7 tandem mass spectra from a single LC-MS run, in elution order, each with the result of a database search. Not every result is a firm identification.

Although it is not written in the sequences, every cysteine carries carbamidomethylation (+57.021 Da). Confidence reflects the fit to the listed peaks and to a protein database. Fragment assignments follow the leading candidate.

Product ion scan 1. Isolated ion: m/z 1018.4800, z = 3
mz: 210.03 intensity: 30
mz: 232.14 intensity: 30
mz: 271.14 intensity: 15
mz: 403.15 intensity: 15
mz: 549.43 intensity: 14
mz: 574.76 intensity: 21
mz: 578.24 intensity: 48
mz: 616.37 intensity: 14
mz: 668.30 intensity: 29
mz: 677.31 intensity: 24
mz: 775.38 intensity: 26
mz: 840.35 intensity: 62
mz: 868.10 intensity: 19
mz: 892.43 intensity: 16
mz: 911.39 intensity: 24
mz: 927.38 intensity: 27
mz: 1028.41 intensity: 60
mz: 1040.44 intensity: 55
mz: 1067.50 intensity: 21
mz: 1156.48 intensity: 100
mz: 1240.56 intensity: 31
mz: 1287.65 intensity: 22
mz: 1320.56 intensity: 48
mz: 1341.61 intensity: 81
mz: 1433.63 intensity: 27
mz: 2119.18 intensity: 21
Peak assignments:
668.30: y4+
840.35: y6+ +GD
927.38: y7+ +S
1028.41: y8+ +T
1156.48: y10+ +GA
775.38: b15++
574.76: b11-H2O++
1433.63: b14-NH3+
271.14: int GNV
Sequences that fit:
1. AASYKSEENSVIGNVALYGATSGDCWFR via the M+1 peak - 0.60

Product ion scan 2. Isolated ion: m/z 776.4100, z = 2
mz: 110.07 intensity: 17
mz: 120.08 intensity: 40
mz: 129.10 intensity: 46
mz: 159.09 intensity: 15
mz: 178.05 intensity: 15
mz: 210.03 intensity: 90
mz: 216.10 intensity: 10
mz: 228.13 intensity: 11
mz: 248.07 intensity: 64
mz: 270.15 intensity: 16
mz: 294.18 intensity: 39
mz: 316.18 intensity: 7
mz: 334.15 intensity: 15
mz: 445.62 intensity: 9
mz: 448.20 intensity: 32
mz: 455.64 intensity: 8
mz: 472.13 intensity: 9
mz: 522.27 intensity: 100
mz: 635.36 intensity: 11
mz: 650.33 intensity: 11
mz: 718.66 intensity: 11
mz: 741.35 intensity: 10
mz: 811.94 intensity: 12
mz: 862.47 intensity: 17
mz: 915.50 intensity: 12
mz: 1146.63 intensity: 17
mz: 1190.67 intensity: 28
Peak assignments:
294.18: y2+ +FK
522.27: y4+ +PM
635.36: y5+ +L
862.47: y7+ +NL
1190.67: y10+ +TNI
248.07: b2+ +SC
129.10: y1-H2O+
228.13: int NI
120.08: F immonium
Sequences that fit:
1. SCITNINLLPMFK via the M+1 peak - 0.99
Mods: only the fixed ones | Bonds covered: 6 of 12 | From protein: Very long-chain fatty acid transport protein (acs-22, Q18916) | Taxon: Caenorhabditis elegans

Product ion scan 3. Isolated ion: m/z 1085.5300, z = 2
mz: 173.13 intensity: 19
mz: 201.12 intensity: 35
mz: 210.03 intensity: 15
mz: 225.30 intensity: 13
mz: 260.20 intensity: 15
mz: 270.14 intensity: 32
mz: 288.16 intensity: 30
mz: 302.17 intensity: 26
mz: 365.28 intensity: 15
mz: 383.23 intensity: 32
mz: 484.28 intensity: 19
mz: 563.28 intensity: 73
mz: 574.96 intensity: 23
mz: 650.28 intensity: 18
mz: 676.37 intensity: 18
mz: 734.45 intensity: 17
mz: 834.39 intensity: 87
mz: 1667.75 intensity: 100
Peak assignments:
260.20: y2+ +IK
563.28: y5+ +GMD
676.37: y6+ +L
1667.75: y14+
834.39: y14++
201.12: b2+ +SL
288.16: b3+ +S
270.14: b3-H2O+
383.23: b4-H2O+
484.28: b5-H2O+
173.13: a2+
302.17: int SIT
Sequences that fit:
1. SLSITPGECQCLFLGMDIK via the M+1 peak - 0.90
Mods: only the fixed ones | Bonds covered: 6 of 18 | From protein: Acetoacetyl-CoA synthetase (sur-5, Q21166) | Taxon: Caenorhabditis elegans

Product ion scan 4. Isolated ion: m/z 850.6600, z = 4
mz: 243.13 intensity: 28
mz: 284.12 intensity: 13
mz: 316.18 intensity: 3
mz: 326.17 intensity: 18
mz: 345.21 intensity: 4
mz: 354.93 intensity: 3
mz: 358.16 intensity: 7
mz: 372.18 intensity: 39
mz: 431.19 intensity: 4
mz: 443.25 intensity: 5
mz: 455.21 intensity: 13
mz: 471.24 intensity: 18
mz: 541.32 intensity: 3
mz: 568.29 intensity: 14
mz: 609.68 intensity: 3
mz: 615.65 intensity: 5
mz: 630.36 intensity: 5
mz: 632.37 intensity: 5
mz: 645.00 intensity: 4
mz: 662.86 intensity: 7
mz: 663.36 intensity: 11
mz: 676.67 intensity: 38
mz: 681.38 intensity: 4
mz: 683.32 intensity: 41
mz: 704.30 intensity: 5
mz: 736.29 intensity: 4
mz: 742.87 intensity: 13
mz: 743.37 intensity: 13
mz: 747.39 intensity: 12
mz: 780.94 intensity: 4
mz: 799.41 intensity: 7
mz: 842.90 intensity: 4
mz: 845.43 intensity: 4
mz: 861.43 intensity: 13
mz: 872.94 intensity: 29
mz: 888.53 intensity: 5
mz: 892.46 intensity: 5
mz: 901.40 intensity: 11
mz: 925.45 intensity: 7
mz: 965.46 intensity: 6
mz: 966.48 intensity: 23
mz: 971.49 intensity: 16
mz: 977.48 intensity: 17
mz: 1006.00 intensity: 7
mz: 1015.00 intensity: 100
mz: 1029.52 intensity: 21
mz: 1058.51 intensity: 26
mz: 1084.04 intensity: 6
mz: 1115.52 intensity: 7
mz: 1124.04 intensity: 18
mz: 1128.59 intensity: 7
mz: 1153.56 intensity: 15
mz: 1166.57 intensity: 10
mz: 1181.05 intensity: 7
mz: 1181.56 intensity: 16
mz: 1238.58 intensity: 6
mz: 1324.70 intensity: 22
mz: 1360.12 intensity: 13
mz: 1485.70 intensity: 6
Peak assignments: -
Sequences that fit: unidentified

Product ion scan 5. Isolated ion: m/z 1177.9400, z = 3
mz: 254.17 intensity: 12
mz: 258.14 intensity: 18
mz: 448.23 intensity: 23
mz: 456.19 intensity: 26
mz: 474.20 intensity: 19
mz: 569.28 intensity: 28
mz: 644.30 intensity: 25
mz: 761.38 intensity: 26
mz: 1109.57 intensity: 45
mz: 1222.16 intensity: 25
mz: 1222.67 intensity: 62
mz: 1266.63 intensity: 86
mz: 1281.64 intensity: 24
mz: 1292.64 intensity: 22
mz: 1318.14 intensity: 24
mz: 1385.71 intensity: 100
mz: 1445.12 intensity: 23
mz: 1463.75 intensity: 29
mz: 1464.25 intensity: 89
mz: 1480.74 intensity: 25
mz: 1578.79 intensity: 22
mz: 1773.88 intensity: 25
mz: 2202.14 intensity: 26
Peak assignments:
448.23: y3+ +ICR
1266.63: y11+
1578.79: y14+ +VNV
2202.14: y20+
1222.16: y22++ +LK
1385.71: y25++ +PDD
1463.75: y27++ +GV
761.38: b7+
474.20: b4-H2O+
644.30: b6-H2O+
258.14: int SIG
1222.67: y22++ M+1
1464.25: y27++ M+1
Sequences that fit:
1. EQFSIGVPDDLKPGQLIDVNVSNGSVFQVICR via the M+1 peak - 0.60

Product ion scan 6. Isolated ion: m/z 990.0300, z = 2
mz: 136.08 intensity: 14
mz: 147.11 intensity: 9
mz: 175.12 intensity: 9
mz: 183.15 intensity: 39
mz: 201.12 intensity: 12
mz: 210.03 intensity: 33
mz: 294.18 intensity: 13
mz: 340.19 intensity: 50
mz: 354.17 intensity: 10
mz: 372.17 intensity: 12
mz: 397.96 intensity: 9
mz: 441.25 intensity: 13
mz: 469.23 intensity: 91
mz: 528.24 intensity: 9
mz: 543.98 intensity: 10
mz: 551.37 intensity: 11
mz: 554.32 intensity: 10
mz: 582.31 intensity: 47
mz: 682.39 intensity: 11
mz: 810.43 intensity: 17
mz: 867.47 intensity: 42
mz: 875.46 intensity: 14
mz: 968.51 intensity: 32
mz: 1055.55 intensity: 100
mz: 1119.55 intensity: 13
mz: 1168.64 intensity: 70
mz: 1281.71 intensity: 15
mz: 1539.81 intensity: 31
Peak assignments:
147.11: y1+ +K
294.18: y2+ +F
441.25: y3+ +F
682.39: y5+ +IQ
867.47: y7+ +GQ
968.51: y8+ +T
1055.55: y9+ +S
1168.64: y10+ +I
1281.71: y11+ +I
1539.81: y13+ +EE
875.46: y15++ +PI
810.43: b7+
201.12: a2+
340.19: int PIE
354.17: int IEE-H2O
372.17: int IEE
469.23: int PIEE
582.31: int PIEEI
Sequences that fit:
1. EVPIEEIISTGQIQFFK via the M+1 peak - 0.99
Mods: none | Bonds covered: 11 of 16 | From protein: UBA domain-containing protein (CELE_F49C12.9, P90879) | Taxon: Caenorhabditis elegans

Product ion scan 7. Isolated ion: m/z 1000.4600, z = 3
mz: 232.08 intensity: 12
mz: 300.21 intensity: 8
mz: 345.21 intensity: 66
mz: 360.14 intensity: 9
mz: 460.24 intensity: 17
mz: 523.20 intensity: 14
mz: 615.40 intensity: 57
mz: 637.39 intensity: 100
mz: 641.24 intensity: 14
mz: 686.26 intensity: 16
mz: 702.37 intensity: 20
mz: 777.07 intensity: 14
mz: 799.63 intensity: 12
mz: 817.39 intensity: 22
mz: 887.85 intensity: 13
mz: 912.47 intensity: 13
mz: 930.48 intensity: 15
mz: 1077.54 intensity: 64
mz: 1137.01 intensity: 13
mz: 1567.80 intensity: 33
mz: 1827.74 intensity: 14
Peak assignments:
345.21: y3+ +PTK
460.24: y4+ +D
702.37: y6+ +EI
817.39: y7+ +D
930.48: y8+ +L
1077.54: y9+ +F
1567.80: y13+
232.08: b2+ +AC
360.14: b3+ +Q
523.20: b4+ +Y
686.26: b5+ +Y
912.47: y8-H2O+
Sequences that fit:
1. ACQYYPDFADTVFETLFLDEIDPTK via the M+1 peak - 0.90
Mods: only the fixed ones | Bonds covered: 11 of 24 | From protein: Tubulin--tyrosine ligase-like protein 12 (ttll-12, Q09512) | Taxon: Caenorhabditis elegans

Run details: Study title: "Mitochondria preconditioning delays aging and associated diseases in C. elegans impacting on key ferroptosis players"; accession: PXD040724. The sample was obtained from Caenorhabditis elegans. Recorded for this sample: material: whole worms; extract: tryptic digest of worm lysate. Protease: trypsin. Instrument: Q Exactive.